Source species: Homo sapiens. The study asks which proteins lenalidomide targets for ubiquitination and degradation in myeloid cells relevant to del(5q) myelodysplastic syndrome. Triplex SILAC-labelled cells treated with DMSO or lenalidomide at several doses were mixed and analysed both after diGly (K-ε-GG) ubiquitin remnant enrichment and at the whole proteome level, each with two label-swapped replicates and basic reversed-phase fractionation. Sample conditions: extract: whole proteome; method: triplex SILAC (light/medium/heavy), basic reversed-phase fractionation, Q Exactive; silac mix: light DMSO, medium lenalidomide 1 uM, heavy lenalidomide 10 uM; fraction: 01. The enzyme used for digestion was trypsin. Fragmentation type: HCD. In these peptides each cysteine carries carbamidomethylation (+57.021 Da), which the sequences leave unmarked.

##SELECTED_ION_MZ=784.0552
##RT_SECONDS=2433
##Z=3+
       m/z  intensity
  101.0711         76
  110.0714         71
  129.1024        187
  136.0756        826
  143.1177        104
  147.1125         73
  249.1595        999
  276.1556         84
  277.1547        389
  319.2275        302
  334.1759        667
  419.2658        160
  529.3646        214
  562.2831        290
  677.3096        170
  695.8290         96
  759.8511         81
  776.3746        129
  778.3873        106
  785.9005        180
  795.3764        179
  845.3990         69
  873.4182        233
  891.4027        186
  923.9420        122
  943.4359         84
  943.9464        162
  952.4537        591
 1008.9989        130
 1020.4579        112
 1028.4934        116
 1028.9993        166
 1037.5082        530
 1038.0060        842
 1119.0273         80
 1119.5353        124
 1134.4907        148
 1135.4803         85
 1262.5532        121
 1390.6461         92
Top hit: LYGLGTGVAQKQNEDVDSAQEK
Assignment confidence: 99%
Modified residues: none
Formula: C99H160N28O38
Error: -0.5 ppm
Bonds covered: 18 of 21
Order taken from the database: G7-V8, S18-Q20
Matched peaks: 249.1595 a2 | 1038.0060 b20(2+) | 136.0756 imm(Y) | 334.1759 b3 | 952.4537 y18(2+) | 1037.5082 y20(2+) | 277.1547 b2 | 562.2831 y5 | 873.4182 y16(2+) | 129.1024 y1-18 | 891.4027 y8 | 795.3764 y14(2+) | 677.3096 y6 | 1028.9993 b20-18(2+) | 943.9464 y18-17(2+) | 1134.4907 y10 | 1008.9989 y19(2+) | 776.3746 y7 | 1119.5353 y21(2+) iso1 | 923.9420 y17(2+) | 1262.5532 y11 | 1028.4934 y20-18(2+) | 1020.4579 y9 | 778.3873 p-17(3+) | 695.8290 y12(2+) | 1390.6461 y12 | 276.1556 y2 | 759.8511 y13(2+) | 1119.0273 y21(2+) | 101.0711 imm(Q) | 147.1125 y1